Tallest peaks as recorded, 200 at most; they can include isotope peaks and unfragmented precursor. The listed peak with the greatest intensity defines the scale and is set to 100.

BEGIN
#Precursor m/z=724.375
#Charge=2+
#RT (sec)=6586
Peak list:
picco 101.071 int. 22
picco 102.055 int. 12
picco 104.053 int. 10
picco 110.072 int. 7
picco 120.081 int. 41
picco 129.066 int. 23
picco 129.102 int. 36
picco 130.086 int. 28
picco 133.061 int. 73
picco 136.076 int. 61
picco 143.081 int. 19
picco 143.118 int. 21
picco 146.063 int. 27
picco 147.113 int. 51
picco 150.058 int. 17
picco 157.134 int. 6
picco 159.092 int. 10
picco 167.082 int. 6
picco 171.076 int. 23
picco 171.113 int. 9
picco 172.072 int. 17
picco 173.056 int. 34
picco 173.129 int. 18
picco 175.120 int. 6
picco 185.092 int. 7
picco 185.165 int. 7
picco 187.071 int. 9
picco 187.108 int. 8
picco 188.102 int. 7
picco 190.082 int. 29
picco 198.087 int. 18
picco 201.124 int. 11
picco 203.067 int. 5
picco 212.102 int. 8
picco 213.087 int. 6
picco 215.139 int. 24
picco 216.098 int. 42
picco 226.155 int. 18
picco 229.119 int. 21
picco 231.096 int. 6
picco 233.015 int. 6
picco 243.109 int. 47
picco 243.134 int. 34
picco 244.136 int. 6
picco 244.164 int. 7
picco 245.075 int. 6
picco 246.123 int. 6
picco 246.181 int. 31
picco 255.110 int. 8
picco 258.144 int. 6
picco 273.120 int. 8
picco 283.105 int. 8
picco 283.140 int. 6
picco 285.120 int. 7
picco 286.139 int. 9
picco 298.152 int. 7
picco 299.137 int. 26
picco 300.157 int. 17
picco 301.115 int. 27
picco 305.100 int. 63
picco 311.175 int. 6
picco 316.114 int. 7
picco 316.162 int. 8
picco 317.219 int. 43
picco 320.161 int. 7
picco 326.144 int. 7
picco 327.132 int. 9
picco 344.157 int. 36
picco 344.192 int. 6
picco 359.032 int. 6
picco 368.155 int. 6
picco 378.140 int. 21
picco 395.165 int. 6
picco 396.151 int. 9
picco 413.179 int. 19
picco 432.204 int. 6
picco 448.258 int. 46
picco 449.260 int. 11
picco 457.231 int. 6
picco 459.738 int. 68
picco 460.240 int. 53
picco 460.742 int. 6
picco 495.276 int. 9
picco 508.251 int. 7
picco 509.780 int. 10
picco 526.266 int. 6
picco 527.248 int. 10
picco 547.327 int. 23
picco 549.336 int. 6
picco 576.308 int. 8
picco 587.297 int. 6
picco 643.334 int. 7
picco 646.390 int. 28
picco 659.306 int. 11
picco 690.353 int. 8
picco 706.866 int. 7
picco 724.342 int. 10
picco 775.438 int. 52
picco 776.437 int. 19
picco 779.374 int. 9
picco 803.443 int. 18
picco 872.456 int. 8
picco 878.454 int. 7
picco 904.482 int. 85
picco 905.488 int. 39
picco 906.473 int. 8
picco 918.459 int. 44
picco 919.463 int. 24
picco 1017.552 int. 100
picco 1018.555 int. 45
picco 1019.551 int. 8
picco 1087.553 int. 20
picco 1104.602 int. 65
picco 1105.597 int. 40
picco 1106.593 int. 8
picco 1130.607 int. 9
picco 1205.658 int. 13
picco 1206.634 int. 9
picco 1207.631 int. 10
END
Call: AGNTSLEEVVMAVK, 99%
Elemental formula: C61H106N16O22S
Calculated mass: 1446.7388 Da
Matched intensity: 36%
Bonds covered: 11 of 13
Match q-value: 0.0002
Order not shown by the fragments: A1-G2, S5-L6
Fragment matches: 101.071 -> a2, 102.055 -> imm(E), 104.053 -> imm(M), 129.066 -> b2, 129.102 -> y1-H2O, 130.086 -> y1-NH3, 147.113 -> y1, 243.109 -> b3, 246.181 -> y2, 255.110 -> internal GNT-H2O, 273.120 -> internal GNT, 316.162 -> a4, 317.219 -> y3, 326.144 -> b4-H2O, 327.132 -> b4-NH3, 344.157 -> b4, 413.179 -> b5-H2O, 448.258 -> y4, 449.260 -> y4 M+1, 457.231 -> internal EEVV, 526.266 -> b6-H2O, 527.248 -> b6-NH3, 547.327 -> y5, 646.390 -> y6, 775.438 -> y7, 776.437 -> y7 M+1, 904.482 -> y8, 905.488 -> y8 M+1, 1104.602 -> y10, 1105.597 -> y10 M+1, 1106.593 -> y10 M+2

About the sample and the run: Peptides were generated by digestion with trypsin. Note that the data were acquired on Q Exactive HF with HCD fragmentation.